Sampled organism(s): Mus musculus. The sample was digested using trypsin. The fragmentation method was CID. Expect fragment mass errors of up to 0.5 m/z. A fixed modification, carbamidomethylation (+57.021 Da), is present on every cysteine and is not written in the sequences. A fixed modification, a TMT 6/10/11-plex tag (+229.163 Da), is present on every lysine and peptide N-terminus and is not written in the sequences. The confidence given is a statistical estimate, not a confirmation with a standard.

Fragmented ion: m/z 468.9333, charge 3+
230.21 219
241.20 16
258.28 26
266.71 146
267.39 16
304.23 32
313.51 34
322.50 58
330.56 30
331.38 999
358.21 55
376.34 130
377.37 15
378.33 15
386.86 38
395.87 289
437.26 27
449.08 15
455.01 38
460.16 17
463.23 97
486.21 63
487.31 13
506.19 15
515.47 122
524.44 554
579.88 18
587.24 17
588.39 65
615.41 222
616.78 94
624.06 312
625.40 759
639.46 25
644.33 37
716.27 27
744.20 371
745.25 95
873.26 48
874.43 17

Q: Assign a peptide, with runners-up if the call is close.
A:
* QQEEERK - 99%

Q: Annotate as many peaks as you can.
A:
- 266.71: y2^2
- 331.38: y3^2
- 376.34: y1
- 377.37: y1 13C
- 386.86: y4-H2O^2
- 395.87: y4^2
- 437.26: b5^2
- 463.23: precursor-H2O^3
- 486.21: b2
- 487.31: b2 13C
- 515.47: b6^2 or y6-H2O^2
- 524.44: y6^2
- 615.41: b3
- 644.33: y3-NH3
- 744.20: b4
- 745.25: b4 13C
- 873.26: b5
- 874.43: b5 13C

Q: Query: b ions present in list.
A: b2, b3, b4 and b5.

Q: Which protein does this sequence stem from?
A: GRB10-interacting GYF protein 2 (Gigyf2, Q6Y7W8), residues 773 to 779; it is shared, with other genes numbering 1.

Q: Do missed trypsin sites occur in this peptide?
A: 1, C-terminal to R6.